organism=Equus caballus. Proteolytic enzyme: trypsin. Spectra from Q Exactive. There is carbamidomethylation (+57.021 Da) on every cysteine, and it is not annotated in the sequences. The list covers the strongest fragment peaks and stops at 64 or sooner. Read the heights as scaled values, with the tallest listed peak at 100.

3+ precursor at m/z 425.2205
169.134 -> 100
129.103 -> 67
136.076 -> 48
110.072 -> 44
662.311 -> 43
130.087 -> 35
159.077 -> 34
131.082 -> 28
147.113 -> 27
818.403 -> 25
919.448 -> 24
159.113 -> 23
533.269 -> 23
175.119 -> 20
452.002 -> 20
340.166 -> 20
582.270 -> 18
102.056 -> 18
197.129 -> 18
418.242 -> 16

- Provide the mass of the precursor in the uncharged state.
  1272.640 Da. Working: subtract the proton mass 1.00728 from the m/z, then multiply by 3.

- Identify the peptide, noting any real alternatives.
  PVSATGVEDRDK
Probability: 0.99

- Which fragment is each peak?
  102.056 (immonium E) | 129.103 (y1-H2O) | 130.087 (y1-NH3) | 131.082 (internal-SA-CO) | 147.113 (y1) | 159.077 (internal-SA) | 169.134 (a2) | 197.129 (b2) | 418.242 (y3) | 533.269 (y4) | 662.311 (y5) | 818.403 (y7) | 919.448 (y8)

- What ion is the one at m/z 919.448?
  That peak, m/z 919.448, is y8: the last 8 residues (TGVEDRDK), charge 1+.

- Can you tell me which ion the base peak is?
  m/z 169.134 corresponds to a2, i.e. the first 2 residues (PV), charge 1+, minus CO.

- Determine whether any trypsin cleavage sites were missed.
  The peptide has 1, after R10.